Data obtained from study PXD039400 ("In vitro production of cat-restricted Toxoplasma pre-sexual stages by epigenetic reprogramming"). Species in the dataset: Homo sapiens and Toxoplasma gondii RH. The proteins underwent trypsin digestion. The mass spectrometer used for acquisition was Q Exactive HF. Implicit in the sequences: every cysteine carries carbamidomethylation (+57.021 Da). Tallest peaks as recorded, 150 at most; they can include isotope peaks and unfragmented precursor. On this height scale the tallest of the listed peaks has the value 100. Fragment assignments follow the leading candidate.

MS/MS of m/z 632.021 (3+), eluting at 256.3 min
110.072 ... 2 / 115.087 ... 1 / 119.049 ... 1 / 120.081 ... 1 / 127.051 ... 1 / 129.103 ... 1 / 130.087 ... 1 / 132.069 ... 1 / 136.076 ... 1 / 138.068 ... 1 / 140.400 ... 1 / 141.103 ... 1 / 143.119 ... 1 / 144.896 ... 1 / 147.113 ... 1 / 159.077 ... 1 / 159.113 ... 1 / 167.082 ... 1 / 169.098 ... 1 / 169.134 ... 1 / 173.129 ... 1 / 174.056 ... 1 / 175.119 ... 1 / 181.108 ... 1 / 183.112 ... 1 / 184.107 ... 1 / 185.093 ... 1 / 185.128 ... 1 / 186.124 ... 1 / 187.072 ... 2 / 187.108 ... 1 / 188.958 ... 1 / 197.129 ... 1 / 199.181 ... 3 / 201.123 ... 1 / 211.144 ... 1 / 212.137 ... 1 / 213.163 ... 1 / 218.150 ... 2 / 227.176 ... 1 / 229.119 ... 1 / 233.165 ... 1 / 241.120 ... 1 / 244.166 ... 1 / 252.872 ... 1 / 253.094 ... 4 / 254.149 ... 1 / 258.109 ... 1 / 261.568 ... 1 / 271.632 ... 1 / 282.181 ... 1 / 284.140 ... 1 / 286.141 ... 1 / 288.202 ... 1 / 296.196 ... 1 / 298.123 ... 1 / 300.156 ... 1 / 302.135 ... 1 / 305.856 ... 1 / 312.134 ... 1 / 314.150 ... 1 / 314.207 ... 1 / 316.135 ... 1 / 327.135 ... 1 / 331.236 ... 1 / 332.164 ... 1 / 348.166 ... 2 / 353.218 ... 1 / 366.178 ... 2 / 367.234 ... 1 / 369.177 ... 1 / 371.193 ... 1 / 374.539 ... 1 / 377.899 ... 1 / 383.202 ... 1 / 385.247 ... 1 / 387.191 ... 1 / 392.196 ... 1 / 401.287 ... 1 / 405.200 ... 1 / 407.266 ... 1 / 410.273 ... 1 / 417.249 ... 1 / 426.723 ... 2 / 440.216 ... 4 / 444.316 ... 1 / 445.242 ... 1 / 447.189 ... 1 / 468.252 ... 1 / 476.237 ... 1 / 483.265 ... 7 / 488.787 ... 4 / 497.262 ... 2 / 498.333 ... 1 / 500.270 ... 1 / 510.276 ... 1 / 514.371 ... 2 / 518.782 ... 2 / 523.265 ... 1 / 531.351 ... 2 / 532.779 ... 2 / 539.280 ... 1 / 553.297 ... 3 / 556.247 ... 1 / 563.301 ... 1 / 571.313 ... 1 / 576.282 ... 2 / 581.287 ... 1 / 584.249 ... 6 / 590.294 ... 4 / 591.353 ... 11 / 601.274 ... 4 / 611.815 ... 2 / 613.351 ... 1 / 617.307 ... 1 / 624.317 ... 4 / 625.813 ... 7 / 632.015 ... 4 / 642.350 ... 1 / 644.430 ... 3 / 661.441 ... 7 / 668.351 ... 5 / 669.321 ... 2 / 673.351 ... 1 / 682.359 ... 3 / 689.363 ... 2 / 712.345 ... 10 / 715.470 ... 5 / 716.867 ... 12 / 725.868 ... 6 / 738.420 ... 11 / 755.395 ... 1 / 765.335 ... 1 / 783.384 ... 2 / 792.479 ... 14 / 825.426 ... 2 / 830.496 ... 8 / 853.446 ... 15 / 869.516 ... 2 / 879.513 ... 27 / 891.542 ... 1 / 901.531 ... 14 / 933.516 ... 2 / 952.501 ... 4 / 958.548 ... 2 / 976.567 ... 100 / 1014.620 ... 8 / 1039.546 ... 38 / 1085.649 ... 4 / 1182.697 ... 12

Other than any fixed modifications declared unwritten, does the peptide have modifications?
Yes, record dioxidation on W4.

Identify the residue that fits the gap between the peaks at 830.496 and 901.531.
The step is 71.035; alanine (A) has residue mass 71.037 and matches it.

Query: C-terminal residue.
Lysine, symbol K.

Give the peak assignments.
y1	147.113
y2	218.150
y3	331.236
y4	444.316
y5	531.351
y6	644.430
y7	715.470
y8	830.496
y9	901.531
y10	1014.620
y11	1085.649
y12	1182.697
b2	253.094
b2++	127.051
b3	366.178
b4	584.249
b5	712.345
b6++	405.200
b8++	497.262
b9++	532.779
b10++	590.294
b11++	625.813
b12++	682.359
b13++	725.868
y1-H2O	129.103
y1-NH3	130.087
y2-NH3	201.123
y3-NH3	314.207
b3-H2O	348.166
b10-H2O++	581.287
b11-NH3++	617.307
b12-H2O++	673.351
b13-H2O++	716.867
prec+++	632.015
internal ADA	258.109
internal PAL	282.181
internal LAD	300.156
internal PALA	353.218
internal ALAD	371.193
internal ALSL	385.247
internal DALS	387.191
internal DLW[+31.9898]	447.189
internal PALADA	539.280
Imm-H	110.072

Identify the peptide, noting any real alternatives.
- HDLW[+31.9898]KPALADALSLIAK | 0.90

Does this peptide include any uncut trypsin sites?
The peptide contains none.